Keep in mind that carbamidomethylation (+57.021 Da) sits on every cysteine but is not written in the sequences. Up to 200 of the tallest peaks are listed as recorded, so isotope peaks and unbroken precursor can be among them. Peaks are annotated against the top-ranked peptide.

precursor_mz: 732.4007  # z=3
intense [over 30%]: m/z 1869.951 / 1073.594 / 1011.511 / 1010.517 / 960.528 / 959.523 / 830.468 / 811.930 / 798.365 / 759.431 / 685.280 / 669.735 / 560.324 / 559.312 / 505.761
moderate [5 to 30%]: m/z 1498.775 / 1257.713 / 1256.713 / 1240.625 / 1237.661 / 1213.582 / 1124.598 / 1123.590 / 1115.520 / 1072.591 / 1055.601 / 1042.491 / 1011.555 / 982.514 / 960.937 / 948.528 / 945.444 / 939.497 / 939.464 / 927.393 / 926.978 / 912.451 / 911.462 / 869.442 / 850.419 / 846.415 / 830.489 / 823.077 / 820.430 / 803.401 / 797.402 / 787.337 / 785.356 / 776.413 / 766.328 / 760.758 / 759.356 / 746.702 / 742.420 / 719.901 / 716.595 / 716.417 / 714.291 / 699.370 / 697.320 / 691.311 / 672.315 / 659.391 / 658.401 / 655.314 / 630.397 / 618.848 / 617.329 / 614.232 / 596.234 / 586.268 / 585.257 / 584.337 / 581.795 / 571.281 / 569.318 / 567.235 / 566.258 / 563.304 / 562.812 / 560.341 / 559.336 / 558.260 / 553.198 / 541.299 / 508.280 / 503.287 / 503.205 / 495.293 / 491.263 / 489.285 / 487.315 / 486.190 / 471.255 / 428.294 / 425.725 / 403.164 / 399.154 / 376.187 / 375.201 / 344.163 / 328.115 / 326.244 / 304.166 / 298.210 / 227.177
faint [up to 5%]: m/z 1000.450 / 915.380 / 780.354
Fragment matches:
227.177,b2
298.210,int. AII
304.166,y2
326.244,b3
328.115,int. PDD
375.201,y3
471.255,y4-17
541.299,y5-18
559.312,y5
584.337,y11-18^2
658.401,y6
742.420,y7-17
759.431,y7
820.430,y17-18^2
830.468,y8
850.419,b9-18
926.978,y19-17^2
939.464,b10
959.523,y9
960.528,y9 isotope
982.514,a11
1010.517,b11
1072.591,y10
1123.590,b12
1256.713,y12
1869.951,y19
Hits:
1. LIVPDDASGAAIIEATVALAER	near certain
Modifications: none | Chemical formula: C96H163N25O33 | Theoretical neutral mass: 2194.1845 Da | Bond coverage: 12 of 21 | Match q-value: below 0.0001 | Source protein: N-succinylglutamate 5-semialdehyde dehydrogenase 2 (astD2, Q9A7W2) | Observed mass: 2194.180 Da

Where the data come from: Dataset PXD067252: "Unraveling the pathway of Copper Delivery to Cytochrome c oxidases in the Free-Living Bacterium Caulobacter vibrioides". The sample derives from Caulobacter vibrioides NA1000. Sample details: strain: NA1000; material: whole cells. The digesting enzyme was trypsin. What were the spectra measured on? timsTOF Pro.